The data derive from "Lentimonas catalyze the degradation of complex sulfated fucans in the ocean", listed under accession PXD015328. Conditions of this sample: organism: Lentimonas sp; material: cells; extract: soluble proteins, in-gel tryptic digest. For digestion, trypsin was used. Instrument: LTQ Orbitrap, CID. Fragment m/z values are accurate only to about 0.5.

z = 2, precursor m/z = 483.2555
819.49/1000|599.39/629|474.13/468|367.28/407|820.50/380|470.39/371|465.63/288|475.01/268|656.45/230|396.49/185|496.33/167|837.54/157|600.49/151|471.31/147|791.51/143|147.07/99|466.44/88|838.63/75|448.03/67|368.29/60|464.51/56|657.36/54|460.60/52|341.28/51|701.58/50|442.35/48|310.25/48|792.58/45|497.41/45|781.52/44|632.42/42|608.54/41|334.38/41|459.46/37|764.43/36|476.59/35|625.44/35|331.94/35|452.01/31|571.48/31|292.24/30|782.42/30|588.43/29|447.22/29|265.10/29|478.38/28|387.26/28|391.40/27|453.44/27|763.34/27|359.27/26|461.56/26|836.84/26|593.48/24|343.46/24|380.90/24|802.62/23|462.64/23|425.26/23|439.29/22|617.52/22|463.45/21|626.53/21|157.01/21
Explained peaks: y1 = 147.07, y2 = 310.25, y3 = 367.28, y4 = 496.33, y5 = 625.44, y6 = 781.52, b3 = 341.28, b4 = 470.39, b5 = 599.39, b6 = 656.45, b7 = 819.49, y2-H2O = 292.24, y4-H2O = 478.38, y6-NH3 = 764.43, a4 = 442.35, a7 = 791.51, precursor-H2O++ = 474.13, y3 isotope = 368.29, b4 isotope = 471.31, y4 isotope = 497.41, b5 isotope = 600.49, b6 isotope = 657.36, b7 isotope = 820.50
Peptide: ALREEGYK (confidence 0.99)
Chemical formula: C42H68N12O14
Monoisotopic mass: 964.4978 Da
Mass error: -1.4 ppm
Bond coverage: 6 of 7
Observed mass: 964.496 Da